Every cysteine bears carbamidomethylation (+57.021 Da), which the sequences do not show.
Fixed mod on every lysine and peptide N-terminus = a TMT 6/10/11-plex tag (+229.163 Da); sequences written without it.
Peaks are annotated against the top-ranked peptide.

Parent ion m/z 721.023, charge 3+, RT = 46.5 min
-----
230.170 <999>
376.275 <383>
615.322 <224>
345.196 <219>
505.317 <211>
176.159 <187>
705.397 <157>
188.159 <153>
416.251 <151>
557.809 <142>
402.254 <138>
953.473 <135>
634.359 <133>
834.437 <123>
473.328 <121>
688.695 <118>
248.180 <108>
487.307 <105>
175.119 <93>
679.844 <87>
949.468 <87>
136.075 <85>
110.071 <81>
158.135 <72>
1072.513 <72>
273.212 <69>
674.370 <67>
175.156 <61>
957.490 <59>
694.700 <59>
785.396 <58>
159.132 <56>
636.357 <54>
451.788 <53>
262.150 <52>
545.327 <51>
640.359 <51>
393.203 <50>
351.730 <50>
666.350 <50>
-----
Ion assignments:
376.275	y(1)
505.317	y(2)
634.359	y(3)
705.397	y(4)
834.437	y(5)
949.468	y(6)
345.196	b(1)
351.730	b(2)++
416.251	b(3)++
487.307	y(2)-H2O
557.809	b(6)-H3PO4++
615.322	b(7)-H3PO4++
679.844	b(8)-H3PO4++
230.170	tag ion
Leading candidate: DKEVS[Phospho]DDEAEEK - very strong
Modifications: phosphorylation on S5
Elemental formula: C79[13C]12H149N17[15N]3O37P
Theoretical neutral mass: 2160.0444 Da
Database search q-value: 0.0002
Protein match: Heat shock protein HSP 90-alpha (HSP90AA1, P07900)
Position in protein: 227-238
Order not fixed by the main ion series: V4-D6

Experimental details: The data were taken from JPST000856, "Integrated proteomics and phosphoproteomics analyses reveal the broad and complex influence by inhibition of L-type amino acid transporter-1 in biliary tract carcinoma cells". The sample was obtained from Homo sapiens. Peptides were generated by digestion with trypsin. The mass spectrometer was Q Exactive.